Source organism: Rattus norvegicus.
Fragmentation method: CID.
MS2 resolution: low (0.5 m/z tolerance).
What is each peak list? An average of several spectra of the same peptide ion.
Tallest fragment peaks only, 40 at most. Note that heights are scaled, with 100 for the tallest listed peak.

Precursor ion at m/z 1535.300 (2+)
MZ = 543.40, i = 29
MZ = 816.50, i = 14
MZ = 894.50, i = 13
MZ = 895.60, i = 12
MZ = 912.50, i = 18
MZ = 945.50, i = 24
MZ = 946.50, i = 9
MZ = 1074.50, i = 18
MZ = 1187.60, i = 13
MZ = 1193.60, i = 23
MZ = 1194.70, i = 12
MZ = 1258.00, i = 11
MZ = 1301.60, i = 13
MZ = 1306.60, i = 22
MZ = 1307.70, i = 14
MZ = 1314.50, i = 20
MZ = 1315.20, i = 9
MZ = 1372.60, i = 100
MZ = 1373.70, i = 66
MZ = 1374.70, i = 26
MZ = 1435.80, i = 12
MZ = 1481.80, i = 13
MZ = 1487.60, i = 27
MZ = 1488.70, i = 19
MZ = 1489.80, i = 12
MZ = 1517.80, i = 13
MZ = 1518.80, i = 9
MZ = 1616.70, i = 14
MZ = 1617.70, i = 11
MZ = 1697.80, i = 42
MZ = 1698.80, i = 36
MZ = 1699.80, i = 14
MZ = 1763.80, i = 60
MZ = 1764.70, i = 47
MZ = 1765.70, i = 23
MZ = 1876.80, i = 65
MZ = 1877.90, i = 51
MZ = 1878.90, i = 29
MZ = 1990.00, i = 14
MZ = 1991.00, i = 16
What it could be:
- LSLELGGKNPAIIFEDANLEEC(cam)IPATVR (near certain)
Modifications: carbamidomethylation on C22
Formula: C135H221N35O44S
Intensity explained: 84%
Bonds covered: 15 of 27
Annotated peaks: 543.40 [y5], 816.50 [y7], 945.50 [y8], 1074.50 [y9], 1187.60 [y10], 1301.60 [y11], 1372.60 [y12], 1487.60 [y13], 1616.70 [y14], 1763.80 [y15], 1876.80 [y16], 1990.00 [y17], 1258.00 [y23++], 1314.50 [y24++], 912.50 [b9], 1193.60 [b12], 1306.60 [b13], 1697.80 [b16], 894.50 [b9-H2O], 1435.80 [b14-H2O], 946.50 [y8 isotope], 1194.70 [b12 isotope], 1307.70 [b13 isotope], 1373.70 [y12 isotope], 1488.70 [y13 isotope], 1617.70 [y14 isotope], 1698.80 [b16 isotope], 1764.70 [y15 isotope], 1877.90 [y16 isotope], 1991.00 [y17 isotope]